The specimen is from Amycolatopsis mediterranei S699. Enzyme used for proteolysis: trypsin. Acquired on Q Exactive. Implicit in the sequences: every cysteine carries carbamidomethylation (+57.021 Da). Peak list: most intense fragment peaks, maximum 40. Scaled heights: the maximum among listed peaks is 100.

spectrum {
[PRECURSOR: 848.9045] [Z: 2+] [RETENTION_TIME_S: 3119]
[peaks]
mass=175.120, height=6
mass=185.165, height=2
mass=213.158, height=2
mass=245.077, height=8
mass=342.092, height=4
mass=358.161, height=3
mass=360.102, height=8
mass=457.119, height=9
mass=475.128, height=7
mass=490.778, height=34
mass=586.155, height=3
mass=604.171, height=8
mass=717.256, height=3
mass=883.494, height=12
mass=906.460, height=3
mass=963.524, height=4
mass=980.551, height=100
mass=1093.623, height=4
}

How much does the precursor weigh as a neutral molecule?
The m/z less the proton mass (1.00728), all multiplied by 2, is 1695.794 Da.

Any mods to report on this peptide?
No reportable modification.

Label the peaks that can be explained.
175.12 → y1
883.49 → y8
980.55 → y9
490.78 → y9²⁺
1093.62 → y10
245.08 → b2
360.10 → b3
475.13 → b4
604.17 → b5
717.26 → b6
963.52 → y9-NH3
342.09 → b3-H2O
457.12 → b4-H2O
586.16 → b5-H2O
185.17 → internal-LV-CO
213.16 → internal-LV
358.16 → internal-DEL

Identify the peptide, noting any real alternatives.
EDDDELPPGVNELVR
Assignment confidence: 99%

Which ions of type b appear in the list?
b2, b3, b4, b5 and b6.

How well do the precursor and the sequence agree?
The mass error is -0.4 ppm, as the calculated m/z is 848.9049.